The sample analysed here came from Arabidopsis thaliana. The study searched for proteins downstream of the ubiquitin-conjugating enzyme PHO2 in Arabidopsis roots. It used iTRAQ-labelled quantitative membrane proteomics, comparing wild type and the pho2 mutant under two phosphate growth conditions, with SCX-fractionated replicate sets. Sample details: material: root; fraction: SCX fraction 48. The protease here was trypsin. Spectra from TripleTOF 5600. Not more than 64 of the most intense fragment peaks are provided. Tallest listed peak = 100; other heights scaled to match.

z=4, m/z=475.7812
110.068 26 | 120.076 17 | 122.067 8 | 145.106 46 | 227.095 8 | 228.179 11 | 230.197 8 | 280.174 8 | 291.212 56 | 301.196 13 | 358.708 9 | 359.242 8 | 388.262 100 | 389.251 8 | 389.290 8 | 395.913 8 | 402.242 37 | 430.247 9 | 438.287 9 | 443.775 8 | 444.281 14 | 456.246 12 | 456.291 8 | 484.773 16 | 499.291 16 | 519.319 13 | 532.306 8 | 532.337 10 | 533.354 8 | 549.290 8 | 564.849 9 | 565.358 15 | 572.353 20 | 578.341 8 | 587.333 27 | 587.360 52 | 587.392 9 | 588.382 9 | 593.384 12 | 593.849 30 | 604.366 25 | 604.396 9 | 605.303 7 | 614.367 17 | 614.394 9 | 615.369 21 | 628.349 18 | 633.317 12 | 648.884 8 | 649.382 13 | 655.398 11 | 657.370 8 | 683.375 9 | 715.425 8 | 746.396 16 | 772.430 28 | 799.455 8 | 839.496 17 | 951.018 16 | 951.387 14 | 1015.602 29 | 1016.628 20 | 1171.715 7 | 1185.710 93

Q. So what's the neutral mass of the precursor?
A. 1899.096 Da = 4 × (m/z − 1.00728).

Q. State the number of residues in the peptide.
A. It has 13 residues.

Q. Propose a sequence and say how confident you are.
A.
1. (+144.10)-ITDIQGIEK(+144.10)PEPK(+144.10) [99%]

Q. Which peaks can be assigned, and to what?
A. 291.212 [y1], 388.262 [y2], 614.367 [y4], 443.775 [y5++], 1015.602 [y6], 564.849 [y7++], 1185.710 [y8], 395.913 [y8+++], 359.242 [b2], 587.360 [b4], 715.425 [b5], 772.430 [b6], 499.291 [y3-H2O], 648.884 [y9-NH3++], 230.197 [a1], 572.353 [internal GIEK(+144.10)]

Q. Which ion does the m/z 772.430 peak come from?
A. For m/z 772.430, the assignment is b6: the first 6 residues (ITDIQG), charge 1+.

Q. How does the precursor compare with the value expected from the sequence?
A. By calculation the m/z is 475.7833, which means an error of -4.5 ppm.